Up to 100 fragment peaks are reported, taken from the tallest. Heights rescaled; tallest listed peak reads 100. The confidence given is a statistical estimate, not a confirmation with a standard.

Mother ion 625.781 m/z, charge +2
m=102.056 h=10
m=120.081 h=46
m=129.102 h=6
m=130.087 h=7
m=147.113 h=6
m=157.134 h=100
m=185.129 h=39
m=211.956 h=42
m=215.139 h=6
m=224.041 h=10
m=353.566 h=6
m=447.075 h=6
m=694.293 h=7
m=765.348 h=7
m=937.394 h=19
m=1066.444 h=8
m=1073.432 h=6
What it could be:
- ALEGDAEW(diox)EAK (0.80)
Observed mass: 1249.547 Da
Ion assignments: 102.06 (immonium E); 129.10 (y1-H2O); 130.09 (y1-NH3); 147.11 (y1); 157.13 (a2); 185.13 (b2); 765.35 (y6); 937.39 (y8); 1066.44 (y9)

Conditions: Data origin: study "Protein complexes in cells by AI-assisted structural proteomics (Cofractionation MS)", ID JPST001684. This one is from Bacillus subtilis subsp. subtilis str. 168. Sample details: strain: 168. Digestion of the proteins employed trypsin. Spectrometer: Q Exactive.